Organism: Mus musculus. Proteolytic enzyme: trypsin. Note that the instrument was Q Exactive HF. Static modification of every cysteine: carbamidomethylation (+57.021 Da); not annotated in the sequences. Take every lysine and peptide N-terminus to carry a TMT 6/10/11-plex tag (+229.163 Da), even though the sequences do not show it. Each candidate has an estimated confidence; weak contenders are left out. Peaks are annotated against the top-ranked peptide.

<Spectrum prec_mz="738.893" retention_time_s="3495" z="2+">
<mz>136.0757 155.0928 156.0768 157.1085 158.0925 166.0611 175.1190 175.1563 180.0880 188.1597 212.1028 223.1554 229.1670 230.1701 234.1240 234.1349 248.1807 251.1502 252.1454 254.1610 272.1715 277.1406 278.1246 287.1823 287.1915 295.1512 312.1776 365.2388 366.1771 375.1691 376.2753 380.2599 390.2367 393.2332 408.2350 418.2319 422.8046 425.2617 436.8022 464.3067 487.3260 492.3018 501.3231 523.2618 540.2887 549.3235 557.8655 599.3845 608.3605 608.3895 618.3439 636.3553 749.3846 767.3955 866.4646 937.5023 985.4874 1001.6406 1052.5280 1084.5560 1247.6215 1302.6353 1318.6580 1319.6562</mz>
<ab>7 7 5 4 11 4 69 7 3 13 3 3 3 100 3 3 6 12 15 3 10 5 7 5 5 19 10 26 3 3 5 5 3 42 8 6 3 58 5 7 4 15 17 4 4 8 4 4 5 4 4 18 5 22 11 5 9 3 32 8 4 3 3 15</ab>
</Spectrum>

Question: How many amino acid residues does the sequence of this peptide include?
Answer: Its length is 11 residues.

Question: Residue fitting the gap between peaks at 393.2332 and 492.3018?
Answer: The peaks are 99.0686 apart, matching valine (V) with residue mass 99.0684.

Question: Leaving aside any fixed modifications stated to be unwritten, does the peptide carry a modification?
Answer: No reportable modification.

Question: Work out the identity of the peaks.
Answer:
m/z 175.12: y_1
m/z 312.18: y_2
m/z 425.26: y_3
m/z 540.29: y_4
m/z 985.49: y_9
m/z 1084.56: y_10
m/z 393.23: b_1
m/z 492.30: b_2
m/z 549.32: b_3
m/z 636.36: b_4
m/z 767.40: b_5
m/z 866.46: b_6
m/z 937.50: b_7
m/z 1052.53: b_8
m/z 157.11: y_1-H2O
m/z 158.09: y_1-NH3
m/z 295.15: y_2-NH3
m/z 408.24: y_3-NH3
m/z 523.26: y_4-NH3
m/z 618.34: b_4-H2O
m/z 749.38: b_5-H2O
m/z 365.24: a_1
m/z 464.31: a_2
m/z 608.36: a_4
m/z 223.16: internal IH-CO
m/z 251.15: internal IH
m/z 366.18: internal DIH
m/z 375.17: internal VGSM
m/z 136.08: Y immonium
m/z 230.17: whole tag

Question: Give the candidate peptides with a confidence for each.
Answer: YVGSMVADIHR
Certainty: high

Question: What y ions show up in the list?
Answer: y1, y2, y3, y4, y9 and y10.